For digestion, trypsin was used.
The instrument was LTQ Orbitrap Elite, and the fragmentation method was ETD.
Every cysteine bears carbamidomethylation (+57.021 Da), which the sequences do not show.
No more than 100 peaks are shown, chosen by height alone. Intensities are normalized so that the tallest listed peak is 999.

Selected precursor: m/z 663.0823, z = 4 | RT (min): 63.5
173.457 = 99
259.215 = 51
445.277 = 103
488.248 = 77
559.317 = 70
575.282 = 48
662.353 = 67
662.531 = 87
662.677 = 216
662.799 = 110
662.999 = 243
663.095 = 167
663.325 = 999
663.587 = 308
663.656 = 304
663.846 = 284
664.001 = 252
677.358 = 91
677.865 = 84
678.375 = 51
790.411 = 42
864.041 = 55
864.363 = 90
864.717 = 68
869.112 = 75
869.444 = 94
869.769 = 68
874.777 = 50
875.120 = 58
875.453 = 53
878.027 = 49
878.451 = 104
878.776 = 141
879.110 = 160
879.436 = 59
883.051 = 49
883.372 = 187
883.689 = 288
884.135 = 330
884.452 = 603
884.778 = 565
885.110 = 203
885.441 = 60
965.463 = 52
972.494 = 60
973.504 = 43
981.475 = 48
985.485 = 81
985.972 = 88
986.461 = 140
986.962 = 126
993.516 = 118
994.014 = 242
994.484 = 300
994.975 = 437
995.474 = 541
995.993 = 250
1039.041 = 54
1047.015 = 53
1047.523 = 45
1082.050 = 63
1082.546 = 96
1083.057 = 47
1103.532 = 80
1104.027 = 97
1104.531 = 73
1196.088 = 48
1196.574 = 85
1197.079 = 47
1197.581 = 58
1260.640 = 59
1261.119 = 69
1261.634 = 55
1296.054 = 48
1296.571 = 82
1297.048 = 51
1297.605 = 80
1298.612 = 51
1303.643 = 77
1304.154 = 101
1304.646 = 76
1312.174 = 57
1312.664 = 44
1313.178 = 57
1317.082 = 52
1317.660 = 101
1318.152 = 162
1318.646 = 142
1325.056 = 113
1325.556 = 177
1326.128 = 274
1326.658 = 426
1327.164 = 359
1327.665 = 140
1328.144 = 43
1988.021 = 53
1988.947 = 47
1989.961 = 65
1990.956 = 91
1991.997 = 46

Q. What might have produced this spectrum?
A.
#1 KLEGNRQEQVPGEPDPQGVSEVEK - 99%

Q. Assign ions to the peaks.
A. y8 (875.453) | z4 (488.248) | z5 +S (575.282) | z20 2+ (1103.532) | z22 2+ +EG (1196.574) | c2 +KL (259.215) | c4 +EG (445.277) | c5 +N (559.317) | c12 2+ (677.358) | c14 2+ +EP (790.411) | c20 2+ (1082.050) | c22 2+ +EV (1196.088) | c23 2+ +E (1260.640) | z12+H (1298.612) | c12 2+ isotope (677.865) | c20 2+ isotope (1082.546) | c20 2+ 2nd isotope (1083.057) | z20 2+ isotope (1104.027) | z20 2+ 2nd isotope (1104.531) | z22 2+ isotope (1197.079) | z22 2+ 2nd isotope (1197.581)

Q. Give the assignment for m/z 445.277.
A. The ion at m/z 445.277 is c4, corresponding to the first 4 residues (KLEG), charge 1+.

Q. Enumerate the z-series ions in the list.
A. z4, z5, z20 and z22.

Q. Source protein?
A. Opioid growth factor receptor (Ogfr, Q99PG2), residues 369 to 392.

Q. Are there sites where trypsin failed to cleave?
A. 2; cleavage was missed after K1 and R6.